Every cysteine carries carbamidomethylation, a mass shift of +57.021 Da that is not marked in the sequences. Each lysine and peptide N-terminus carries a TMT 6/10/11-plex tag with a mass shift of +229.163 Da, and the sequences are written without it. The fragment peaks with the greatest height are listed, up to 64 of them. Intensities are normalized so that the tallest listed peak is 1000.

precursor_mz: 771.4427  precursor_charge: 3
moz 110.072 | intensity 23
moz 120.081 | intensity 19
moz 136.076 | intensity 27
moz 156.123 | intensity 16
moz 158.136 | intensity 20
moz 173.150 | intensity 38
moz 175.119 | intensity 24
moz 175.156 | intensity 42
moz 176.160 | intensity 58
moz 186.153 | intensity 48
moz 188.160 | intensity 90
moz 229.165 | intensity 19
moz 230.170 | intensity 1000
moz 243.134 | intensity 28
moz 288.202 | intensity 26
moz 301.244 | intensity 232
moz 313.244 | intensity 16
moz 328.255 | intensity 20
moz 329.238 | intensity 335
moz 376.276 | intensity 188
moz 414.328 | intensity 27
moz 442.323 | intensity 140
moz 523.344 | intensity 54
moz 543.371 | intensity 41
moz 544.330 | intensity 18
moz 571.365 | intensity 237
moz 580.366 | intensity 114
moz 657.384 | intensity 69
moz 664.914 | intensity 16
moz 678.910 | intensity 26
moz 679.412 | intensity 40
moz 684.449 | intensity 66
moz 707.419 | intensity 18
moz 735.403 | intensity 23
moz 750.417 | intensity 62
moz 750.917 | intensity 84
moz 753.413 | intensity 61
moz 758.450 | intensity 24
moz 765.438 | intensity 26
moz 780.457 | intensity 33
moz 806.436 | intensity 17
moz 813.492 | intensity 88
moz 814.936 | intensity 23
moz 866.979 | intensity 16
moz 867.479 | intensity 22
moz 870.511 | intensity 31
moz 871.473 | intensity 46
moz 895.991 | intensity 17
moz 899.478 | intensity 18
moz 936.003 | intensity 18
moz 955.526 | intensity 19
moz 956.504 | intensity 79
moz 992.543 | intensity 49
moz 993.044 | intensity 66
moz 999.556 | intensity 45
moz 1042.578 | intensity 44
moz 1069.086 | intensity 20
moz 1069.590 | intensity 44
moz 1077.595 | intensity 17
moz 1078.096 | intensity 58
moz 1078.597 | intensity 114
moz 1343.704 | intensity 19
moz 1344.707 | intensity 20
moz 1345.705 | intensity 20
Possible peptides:
* VLELEGEKGEW(kyn)GFK (prob. 90%)
Mods: oxidation to kynurenine on W11; Molecular formula: C98[13C]12H173N20[15N]3O30; Cleavages seen: 12 of 13; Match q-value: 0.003; Protein: COP9 signalosome complex subunit 2 (Cops2, P61202)
Annotation: {"120.081": "imm F", "230.170": "tag ion", "243.134": "int. LE", "301.244": "a1+", "329.238": "b1+", "376.276": "y1+", "414.328": "a2+", "442.323": "b2+", "523.344": "y2+", "543.371": "a3+", "544.330": "int. GEK", "571.365": "b3+", "580.366": "y3+", "657.384": "y7++", "678.910": "b8++", "679.412": "b8++ 13C", "684.449": "b4+", "707.419": "b9++", "750.417": "y9++", "750.917": "y9++ 13C", "753.413": "y4-NH3+", "765.438": "prec-H2O+++", "813.492": "b5+", "814.936": "y10++", "866.979": "b11++", "867.479": "b11++ 13C", "870.511": "b6+", "871.473": "y11++", "899.478": "y5+", "936.003": "y12++", "956.504": "y6+", "992.543": "y13++", "993.044": "y13++ 13C", "999.556": "b7+"}

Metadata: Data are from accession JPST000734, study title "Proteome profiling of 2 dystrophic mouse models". Sampled organism(s): Mus musculus. Enzymatic digestion was performed using trypsin. These are HCD spectra acquired on Q Exactive.